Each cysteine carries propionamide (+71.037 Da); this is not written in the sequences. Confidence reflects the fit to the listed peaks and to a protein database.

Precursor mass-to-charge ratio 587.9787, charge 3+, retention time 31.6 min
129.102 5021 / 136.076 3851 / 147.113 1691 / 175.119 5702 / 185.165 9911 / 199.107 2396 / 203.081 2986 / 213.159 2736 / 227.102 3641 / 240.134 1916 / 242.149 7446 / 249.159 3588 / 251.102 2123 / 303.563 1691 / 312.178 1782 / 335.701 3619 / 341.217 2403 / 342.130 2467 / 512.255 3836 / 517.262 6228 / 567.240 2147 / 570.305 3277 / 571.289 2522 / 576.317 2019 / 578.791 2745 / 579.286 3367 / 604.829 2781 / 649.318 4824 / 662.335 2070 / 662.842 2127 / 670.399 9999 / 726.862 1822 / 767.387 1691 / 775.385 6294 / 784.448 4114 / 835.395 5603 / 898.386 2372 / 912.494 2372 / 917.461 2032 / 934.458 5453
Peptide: VIPEDGPAAQNPGNVKR
Confidence: confident, 99%
Mods: none
Elemental formula: C75H124N24O25
Error: -1.5 ppm
Share of listed intensity explained: 50%
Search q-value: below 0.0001
Observed mass: 1760.914 Da
Assigned peaks: 175.119 [y1] | 185.165 [a2] | 213.159 [b2] | 240.134 [PAA internal] | 335.701 [y6^2] | 342.130 [PED internal] | 517.262 [y15^3] | 567.240 [PEDGPA internal] | 576.317 [y11^2] | 579.286 [PAAQNP internal] | 604.829 [y12^2] | 662.335 [y13^2] | 662.842 [y13^2 iso1] | 670.399 [y6] | 726.862 [y14^2] | 775.385 [y15^2] | 784.448 [y7] | 912.494 [y8]

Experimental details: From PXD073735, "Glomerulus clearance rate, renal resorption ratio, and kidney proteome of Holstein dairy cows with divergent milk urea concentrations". The sample was prepared from Bos taurus. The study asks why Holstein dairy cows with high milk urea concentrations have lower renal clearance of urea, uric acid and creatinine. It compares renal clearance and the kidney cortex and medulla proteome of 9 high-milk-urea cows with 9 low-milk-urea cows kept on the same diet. Experimental condition: strain: German Holstein; material: kidney cortex and medulla; medium: total mixed ration, 15% crude protein. Protein digestion was performed with trypsin. The data come from Q Exactive HF.